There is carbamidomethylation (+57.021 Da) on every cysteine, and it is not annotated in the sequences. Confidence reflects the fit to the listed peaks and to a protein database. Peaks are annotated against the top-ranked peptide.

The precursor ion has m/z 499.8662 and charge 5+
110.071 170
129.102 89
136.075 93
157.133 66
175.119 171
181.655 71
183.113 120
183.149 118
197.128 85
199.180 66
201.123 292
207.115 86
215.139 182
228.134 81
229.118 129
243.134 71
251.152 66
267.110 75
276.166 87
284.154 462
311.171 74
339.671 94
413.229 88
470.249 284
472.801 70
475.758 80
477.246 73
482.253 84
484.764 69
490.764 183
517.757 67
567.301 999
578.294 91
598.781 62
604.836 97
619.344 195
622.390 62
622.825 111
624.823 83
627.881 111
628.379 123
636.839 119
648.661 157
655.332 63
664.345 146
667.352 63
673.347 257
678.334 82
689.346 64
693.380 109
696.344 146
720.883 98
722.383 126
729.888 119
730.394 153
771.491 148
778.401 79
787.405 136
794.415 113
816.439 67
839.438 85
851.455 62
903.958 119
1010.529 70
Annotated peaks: {"y(1) +R": 175.119, "y(2) +T": 276.166, "y(3) +H": 413.229, "y(3)++": 207.115, "y(4) +G": 470.249, "y(5) +P": 567.301, "y(5)++": 284.154, "y(6) +E": 696.344, "y(16)++": 839.438, "y(17)++ +E": 903.958, "y(18)+++ +H": 648.661, "y(22)^5": 477.246, "b(2) +LD": 229.118, "y(6)-H2O": 678.334, "y(6)-H2O++": 339.671, "y(9)-H2O++": 482.253, "a(2)": 201.123, "TL-H2O internal": 197.128, "TL internal": 215.139, "LE internal": 243.134, "IH internal": 251.152, "HE internal": 267.110, "PIHET internal": 578.294, "imm H": 110.071}
Sequence: LDIPIHETPSRPGTATLEPGHTR
ID confidence: very likely
Elemental formula: C108H175N33O35 | Monoisotopic mass: 2494.2928 Da | Precursor mass error: +0.7 ppm | Bond coverage: 11 of 22 | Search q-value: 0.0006 | Protein's organism: Mycobacterium tuberculosis | Measured neutral mass: 2494.295 Da

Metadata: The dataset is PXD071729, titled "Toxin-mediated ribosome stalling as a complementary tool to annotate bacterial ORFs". Sample organism: Mycobacterium tuberculosis H37Rv. Digestion was done with trypsin. Tandem mass spectra were obtained on Orbitrap Eclipse.